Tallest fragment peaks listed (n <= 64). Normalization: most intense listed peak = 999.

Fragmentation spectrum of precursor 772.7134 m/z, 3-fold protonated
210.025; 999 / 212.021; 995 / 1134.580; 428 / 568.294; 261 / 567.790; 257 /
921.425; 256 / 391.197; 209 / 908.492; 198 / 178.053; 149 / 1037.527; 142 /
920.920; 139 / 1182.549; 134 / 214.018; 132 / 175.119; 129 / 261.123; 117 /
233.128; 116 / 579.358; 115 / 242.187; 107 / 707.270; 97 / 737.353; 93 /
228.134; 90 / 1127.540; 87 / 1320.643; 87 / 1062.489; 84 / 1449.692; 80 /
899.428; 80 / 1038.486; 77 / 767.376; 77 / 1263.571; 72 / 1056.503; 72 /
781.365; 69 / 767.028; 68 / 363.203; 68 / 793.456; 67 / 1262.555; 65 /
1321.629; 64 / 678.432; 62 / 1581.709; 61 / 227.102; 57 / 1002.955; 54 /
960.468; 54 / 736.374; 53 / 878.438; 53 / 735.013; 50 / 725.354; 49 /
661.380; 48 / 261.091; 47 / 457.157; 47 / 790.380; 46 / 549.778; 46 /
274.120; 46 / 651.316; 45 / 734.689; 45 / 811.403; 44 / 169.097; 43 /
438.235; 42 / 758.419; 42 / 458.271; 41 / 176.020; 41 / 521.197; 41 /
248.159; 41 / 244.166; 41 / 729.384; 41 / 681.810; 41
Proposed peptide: IKAYPYMEGEPEDDVYLKR, probability 0.99
PTMs: none
Molecular formula: C105H158N24O33S
Theoretical neutral mass: 2315.1144 Da
Error: +1.7 ppm
Matched intensity: 40%
From protein: Large ribosomal subunit protein uL1m (MRPL1, Q9BYD6)
Annotation:
y9 1134.580
y9^2 M+1 568.294
y9^2 567.790
y15^2 M+1 921.425
y7 908.492
y8 1037.527
y15^2 920.920
b10 1182.549
y1 175.119
y4 579.358
b2 242.187
int. PYMEGE 707.270
y11 1320.643
b18-H2O^2 1062.489
y12 1449.692
parent-NH3^3 767.028
int. KAY 363.203
y6 793.456
b11-NH3 1262.555
y5 678.432
y18^3 735.013
y12^2 725.354
int. PEDD 457.157
b4-H2O 458.271

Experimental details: Species listed for the study: Homo sapiens and Mus musculus. Proteins were proteolysed with trypsin. Mass spectrometer used: Q Exactive.